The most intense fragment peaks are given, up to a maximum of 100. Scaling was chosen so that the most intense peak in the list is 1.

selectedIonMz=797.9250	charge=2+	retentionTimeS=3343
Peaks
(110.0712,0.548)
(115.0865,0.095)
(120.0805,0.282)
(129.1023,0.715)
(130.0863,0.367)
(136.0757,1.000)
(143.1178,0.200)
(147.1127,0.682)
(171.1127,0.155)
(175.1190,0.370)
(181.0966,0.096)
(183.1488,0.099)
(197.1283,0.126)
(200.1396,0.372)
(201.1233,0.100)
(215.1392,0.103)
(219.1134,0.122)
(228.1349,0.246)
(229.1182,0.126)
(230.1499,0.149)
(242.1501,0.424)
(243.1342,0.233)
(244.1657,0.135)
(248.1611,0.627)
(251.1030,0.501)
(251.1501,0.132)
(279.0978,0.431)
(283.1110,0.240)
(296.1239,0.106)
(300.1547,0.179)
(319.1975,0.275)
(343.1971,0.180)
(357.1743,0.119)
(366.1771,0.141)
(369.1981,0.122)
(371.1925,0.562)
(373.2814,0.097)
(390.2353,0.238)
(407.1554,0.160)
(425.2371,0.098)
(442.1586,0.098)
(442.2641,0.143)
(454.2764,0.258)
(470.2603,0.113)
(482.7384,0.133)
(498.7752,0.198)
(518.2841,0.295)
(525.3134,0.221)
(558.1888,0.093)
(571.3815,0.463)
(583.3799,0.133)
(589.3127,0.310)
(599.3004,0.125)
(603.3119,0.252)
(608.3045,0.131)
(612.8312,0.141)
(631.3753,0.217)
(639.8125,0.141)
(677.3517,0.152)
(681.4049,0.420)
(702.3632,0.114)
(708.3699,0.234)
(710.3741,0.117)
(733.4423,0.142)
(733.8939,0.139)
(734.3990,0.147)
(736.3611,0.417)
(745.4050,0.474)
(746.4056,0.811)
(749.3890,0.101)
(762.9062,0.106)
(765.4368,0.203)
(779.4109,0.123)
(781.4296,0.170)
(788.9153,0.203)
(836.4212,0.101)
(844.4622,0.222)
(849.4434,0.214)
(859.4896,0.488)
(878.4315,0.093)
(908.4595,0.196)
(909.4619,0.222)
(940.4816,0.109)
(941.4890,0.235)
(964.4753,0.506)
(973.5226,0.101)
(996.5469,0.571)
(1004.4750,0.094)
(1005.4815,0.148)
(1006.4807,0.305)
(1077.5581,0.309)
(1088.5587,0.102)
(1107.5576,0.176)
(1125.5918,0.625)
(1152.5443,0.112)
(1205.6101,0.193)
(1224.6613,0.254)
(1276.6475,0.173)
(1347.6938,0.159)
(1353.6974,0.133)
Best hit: AGLEVEHIDIQAATK 99%
Modifications: none
Formula: C69H115N19O24
Calculated monoisotopic mass: 1593.8362 Da
Cleavages seen: 13 of 14
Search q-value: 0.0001
Protein's organism: Dehalobacter restrictus
Precursor neutral mass: 1593.835 Da
Order not shown by the fragments: A1-G2
Matched peaks:
  110.0712 immonium H
  129.1023 y1-H2O
  130.0863 y1-NH3
  143.1178 GL-CO internal
  147.1127 y1
  171.1127 GL internal
  201.1233 EV-CO internal
  215.1392 LE-CO internal
  229.1182 EV internal
  230.1499 y2-H2O
  242.1501 b3
  243.1342 LE internal
  248.1611 y2
  251.1501 HI internal
  300.1547 GLE internal
  319.1975 y3
  343.1971 a4
  357.1743 DIQ internal
  366.1771 VEH internal
  371.1925 b4
  390.2353 y4
  442.2641 a5
  470.2603 b5
  482.7384 b9(2+)
  498.7752 y9(2+)
  518.2841 y5
  599.3004 b6
  603.3119 b11(2+)
  612.8312 y11(2+)
  631.3753 y6
  677.3517 y12(2+)
  708.3699 a7
  733.8939 y13(2+)
  734.3990 y13(2+)+i
  736.3611 b7
  746.4056 y7
  788.9153 precursor-H2O(2+)
  849.4434 b8
  859.4896 y8
  964.4753 b9
  996.5469 y9
  1077.5581 b10
  1125.5918 y10
  1205.6101 b11
  1224.6613 y11
  1276.6475 b12
  1347.6938 b13
  1353.6974 y12

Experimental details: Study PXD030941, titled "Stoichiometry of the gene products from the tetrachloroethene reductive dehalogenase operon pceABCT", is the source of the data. The sample was sourced from Dehalobacter restrictus. Sonication lysis, ultracentrifugation into soluble and membrane fractions, RapiGest, reduction/alkylation, Trypsin/LysC digestion, C18 stage tip; nanoLC C18 150 min gradient on Orbitrap Exploris 480, DDA top10 HCD. The digestion used trypsin. The spectra come from Orbitrap Exploris 480, and fragmentation was by HCD.